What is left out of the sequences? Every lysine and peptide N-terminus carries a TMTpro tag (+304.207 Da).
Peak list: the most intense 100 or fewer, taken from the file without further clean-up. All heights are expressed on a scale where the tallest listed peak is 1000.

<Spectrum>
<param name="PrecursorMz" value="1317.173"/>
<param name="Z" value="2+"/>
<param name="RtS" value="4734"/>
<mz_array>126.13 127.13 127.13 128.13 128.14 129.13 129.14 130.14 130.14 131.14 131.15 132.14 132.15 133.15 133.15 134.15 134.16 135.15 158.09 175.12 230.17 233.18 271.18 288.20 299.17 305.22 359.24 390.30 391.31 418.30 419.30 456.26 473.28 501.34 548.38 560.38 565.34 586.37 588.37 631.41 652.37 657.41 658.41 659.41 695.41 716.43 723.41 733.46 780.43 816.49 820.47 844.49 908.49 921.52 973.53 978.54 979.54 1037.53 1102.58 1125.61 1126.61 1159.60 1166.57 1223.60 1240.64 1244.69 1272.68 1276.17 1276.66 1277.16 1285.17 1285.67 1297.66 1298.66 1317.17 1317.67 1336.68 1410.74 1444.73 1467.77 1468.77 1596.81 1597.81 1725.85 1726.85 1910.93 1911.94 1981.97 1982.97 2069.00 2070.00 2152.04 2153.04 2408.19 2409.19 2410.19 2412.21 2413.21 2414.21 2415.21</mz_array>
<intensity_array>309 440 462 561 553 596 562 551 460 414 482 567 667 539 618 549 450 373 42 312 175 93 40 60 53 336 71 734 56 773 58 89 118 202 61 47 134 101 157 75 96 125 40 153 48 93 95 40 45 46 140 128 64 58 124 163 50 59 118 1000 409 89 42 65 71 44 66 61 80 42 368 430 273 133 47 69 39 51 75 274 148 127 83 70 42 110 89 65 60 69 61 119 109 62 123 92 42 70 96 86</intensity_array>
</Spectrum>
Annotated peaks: 175.12 is y_1 +R | 288.20 is y_2 +L | 359.24 is y_3 +A | 473.28 is y_4 +N | 586.37 is y_5 +L | 657.41 is y_6 +A | 820.47 is y_7 +Y | 921.52 is y_8 +T | 978.54 is y_9 +G | 1125.61 is y_10 +F | 1240.64 is y_11 +D | 1297.66 is y_12 +G | 1410.74 is y_13 +I | 1467.77 is y_14 +G | 1596.81 is y_15 +E | 1725.85 is y_16 +E | 1910.93 is y_18 +GQ | 1981.97 is y_19 +A | 2069.00 is y_20 +S | 418.30 is b_1 +I | 565.34 is b_2 +M(ox) | 652.37 is b_3 +S | 723.41 is b_4 +A | 780.43 is b_5 +G | 908.49 is b_6 +Q | 1037.53 is b_7 +E | 1166.57 is b_8 +E | 1223.60 is b_9 +G | 1336.68 is b_10 +I | 158.09 is y_1-NH3 | 271.18 is y_2-NH3 | 456.26 is y_4-NH3 | 2152.04 is y_21-CH4SO | 501.34 is b_2-CH4SO | 588.37 is b_3-CH4SO | 659.41 is b_4-CH4SO | 716.43 is b_5-CH4SO | 844.49 is b_6-CH4SO | 973.53 is b_7-CH4SO | 1102.58 is b_8-CH4SO | 1159.60 is b_9-CH4SO | 1272.68 is b_10-CH4SO | 1444.73 is b_12-CH4SO | 390.30 is a_1 | 695.41 is a_4 | 1285.17 is parent-CH4SO 2+ | 1317.17 is parent 2+ | 299.17 is int ALN | 305.22 is intact tag | 126.13 is tag reporter | 127.13 is tag reporter | 127.13 is tag reporter | 128.13 is tag reporter | 128.14 is tag reporter | 129.13 is tag reporter | 129.14 is tag reporter | 130.14 is tag reporter | 130.14 is tag reporter | 131.14 is tag reporter | 131.15 is tag reporter | 132.14 is tag reporter | 132.15 is tag reporter | 133.15 is tag reporter | 133.15 is tag reporter | 134.15 is tag reporter | 134.16 is tag reporter | 135.15 is tag reporter | 391.31 is a_1 isotope | 419.30 is b_1 isotope | 658.41 is y_6 isotope | 979.54 is y_9 isotope | 1126.61 is y_10 isotope | 1285.67 is parent-CH4SO 2+ isotope | 1298.66 is y_12 isotope | 1317.67 is parent 2+ isotope | 1468.77 is y_14 isotope | 1597.81 is y_15 isotope | 1726.85 is y_16 isotope | 1911.94 is y_18 isotope | 1982.97 is y_19 isotope | 2070.00 is y_20 isotope | 2153.04 is y_21-CH4SO isotope
Plausible peptides:
1. IM(ox)SAGQEEGIGDFGTYALNALR: secure, 99%
Modified residues: oxidation on M2
Share of listed intensity explained: 93%
Bond coverage: 21 of 21
From protein: Dimethylglycine dehydrogenase, mitochondrial (Dmgdh, Q9DBT9)
Residues: 691-712
Species: Mus musculus
Precursor neutral mass: 2632.331 Da
Order taken from the database: none

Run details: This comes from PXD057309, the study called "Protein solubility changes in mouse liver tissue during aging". The sample is from Mus musculus. Recorded for this sample: run type: fraction series; material: liver; fraction: 48. Protein cleavage by trypsin. Tandem mass spectra were obtained on Orbitrap Exploris 480 by means of HCD fragmentation.